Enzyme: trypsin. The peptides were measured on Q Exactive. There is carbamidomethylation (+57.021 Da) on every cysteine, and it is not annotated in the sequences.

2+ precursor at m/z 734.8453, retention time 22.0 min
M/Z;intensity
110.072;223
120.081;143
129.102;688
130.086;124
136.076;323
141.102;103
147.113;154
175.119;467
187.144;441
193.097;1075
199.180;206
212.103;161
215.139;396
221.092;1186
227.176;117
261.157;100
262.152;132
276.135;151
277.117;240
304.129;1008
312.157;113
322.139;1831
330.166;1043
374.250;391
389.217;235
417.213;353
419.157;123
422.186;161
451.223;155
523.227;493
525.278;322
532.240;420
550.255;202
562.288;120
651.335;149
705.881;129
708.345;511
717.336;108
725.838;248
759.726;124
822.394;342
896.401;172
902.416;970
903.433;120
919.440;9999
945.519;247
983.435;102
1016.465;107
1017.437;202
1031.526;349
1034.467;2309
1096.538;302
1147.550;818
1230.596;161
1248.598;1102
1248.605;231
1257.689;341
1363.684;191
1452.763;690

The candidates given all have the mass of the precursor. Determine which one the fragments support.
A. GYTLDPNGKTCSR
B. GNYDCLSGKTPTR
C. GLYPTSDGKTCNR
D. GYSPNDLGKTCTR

Best fit: A

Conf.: firm
Fragment ions: y1 = 175.119, y2 = 262.152, y3 = 422.186, y4 = 523.227, y6 = 708.345, y7 = 822.394, y8 = 919.440, y9 = 1034.467, y10 = 1147.550, y11 = 1248.598, b2 = 221.092, b3 = 322.139, b5 = 550.255, y8-NH3 = 902.416, y8-H2O++ = 451.223, y9-H2O = 1016.465, y9-NH3 = 1017.437, y11-H2O = 1230.596, b3-H2O = 304.129, b4-H2O = 417.213, b5-H2O = 532.240, a2 = 193.097, precursor-H2O++ = 725.838, int. TL-CO = 187.144, int. PN = 212.103, int. TL = 215.139, int. TLD-H2O = 312.157, int. TLD = 330.166, imm. Y = 136.076